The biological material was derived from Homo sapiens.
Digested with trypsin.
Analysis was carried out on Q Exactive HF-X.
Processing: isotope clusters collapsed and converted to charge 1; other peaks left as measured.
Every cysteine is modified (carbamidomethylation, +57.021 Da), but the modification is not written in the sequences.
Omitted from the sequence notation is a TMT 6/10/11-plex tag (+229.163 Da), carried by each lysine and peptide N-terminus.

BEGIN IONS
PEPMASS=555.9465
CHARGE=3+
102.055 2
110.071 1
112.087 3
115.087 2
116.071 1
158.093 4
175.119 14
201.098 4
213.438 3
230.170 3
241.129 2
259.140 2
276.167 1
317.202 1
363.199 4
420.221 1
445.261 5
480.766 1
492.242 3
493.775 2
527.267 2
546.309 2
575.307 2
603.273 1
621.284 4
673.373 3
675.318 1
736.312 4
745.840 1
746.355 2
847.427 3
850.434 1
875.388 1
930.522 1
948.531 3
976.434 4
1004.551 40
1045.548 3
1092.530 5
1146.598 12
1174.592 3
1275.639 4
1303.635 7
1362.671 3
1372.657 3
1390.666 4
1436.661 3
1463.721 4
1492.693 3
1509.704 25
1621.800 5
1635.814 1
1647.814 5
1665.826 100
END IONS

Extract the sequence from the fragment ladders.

With a charge of 3+, the precursor at m/z 555.9465 amounts to 1664.818 Da as a neutral molecule.

With water plus a proton (19.018) as the starting point, the y ladder from the C-terminus reads:
y1 175.119: +156.101 = R
y2 276.167: +101.048 = T
y3 363.199: +87.032 = S
y4 492.242: +129.043 = E
y5 621.284: +129.042 = E
y6 736.312: +115.028 = D
y(n) 1092.530: +356.218 = a stretch that the mass alone does not identify
Mass difference, last y ion to MH+: 573.29 = a stretch that the mass alone does not identify

b ladder, starting at 1.007 for a proton, read from the N-terminus:
b1 317.202: +316.195 = S with the terminal +229.16
b2 445.261: +128.059 = Q
b4 673.373: +228.112 = a gap that may be D + L/I, or E + V, or M + P (this step gives no order)
b6 930.522: +257.149 = a gap that may be R + T (this step gives no order)
b7 1045.548: +115.026 = D
b8 1174.592: +129.044 = E
b9 1303.635: +129.043 = E
b10 1390.666: +87.031 = S
Whole peptide (MH+, less water) minus the last b ion: 257.15 = a gap that may be R + T (this step gives no order)

Given the precursor mass, the b ion at 445.261 and the y ion at 1092.530 break bonds that are 129.04 apart: E
Given the precursor mass, the b ion at 673.373 and the y ion at 1092.530 break bonds that are 99.07 apart: V

Combined: SQEV[257.149 Da]DEESTR. These steps give only the mass of each gap.

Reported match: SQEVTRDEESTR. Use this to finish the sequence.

257.149 Da is TR, whose residues add up to 257.149.
Total: 1664.817 Da calculated, 1664.818 Da from the precursor.

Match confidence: almost certain
Matched peaks: 102.055 (imm(E)), 112.087 (imm(R-NH3)), 158.093 (y1-NH3), 175.119 (y1), 230.170 (cleaved tag), 259.140 (y2-NH3), 276.167 (y2), 317.202 (b1), 363.199 (y3), 445.261 (b2), 492.242 (y4), 546.309 (a3), 603.273 (y5-H2O), 621.284 (y5), 673.373 (b4), 675.318 (y11^2), 736.312 (y6), 746.355 (b11^2), 875.388 (y7-NH3), 930.522 (b6), 976.434 (y8-NH3), 1045.548 (b7), 1092.530 (y9), 1146.598 (a8), 1174.592 (b8), 1275.639 (a9), 1303.635 (b9), 1362.671 (a10), 1372.657 (b10-H2O), 1390.666 (b10), 1665.826 (precursor)